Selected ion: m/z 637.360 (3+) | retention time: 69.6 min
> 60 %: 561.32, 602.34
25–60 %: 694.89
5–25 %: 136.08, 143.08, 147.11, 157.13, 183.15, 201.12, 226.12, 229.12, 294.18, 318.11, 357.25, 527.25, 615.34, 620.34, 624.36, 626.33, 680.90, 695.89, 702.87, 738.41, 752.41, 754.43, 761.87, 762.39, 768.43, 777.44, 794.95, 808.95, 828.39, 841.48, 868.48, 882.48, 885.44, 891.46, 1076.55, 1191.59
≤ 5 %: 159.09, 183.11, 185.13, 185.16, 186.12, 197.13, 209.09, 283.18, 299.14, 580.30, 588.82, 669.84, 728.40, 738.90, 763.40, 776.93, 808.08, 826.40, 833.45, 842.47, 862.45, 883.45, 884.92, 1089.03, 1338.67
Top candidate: LDPITGRSRGFGFVLFK
Probability: 90%
Mods: none; Chemical formula: C90H140N24O22; Calculated monoisotopic mass: 1909.0574 Da; Matched intensity: 29%; Taxon: Mus musculus; Observed mass: 1909.058 Da
Ions assigned: 147.11: y1+ | 201.12: a2+ | 229.12: b2+ | 294.18: y2+ | 561.32: y15+++ | 702.87: b13++ | 752.41: b14++ | 808.95: b15++ | 841.48: y15++ | 882.48: b16++

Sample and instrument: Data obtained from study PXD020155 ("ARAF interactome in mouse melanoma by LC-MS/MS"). Material from Mus musculus was analysed. Sample details: strain: NRAS-mutated mouse melanoma cells; material: cultured melanoma cells; medium: HAM F-12 with 10% fetal bovine serum; extract: anti-ARAF immunoprecipitation, on-bead tryptic digest. The proteins had been digested by trypsin. The mass spectrometer used was Q Exactive HF-X, with HCD as the fragmentation method.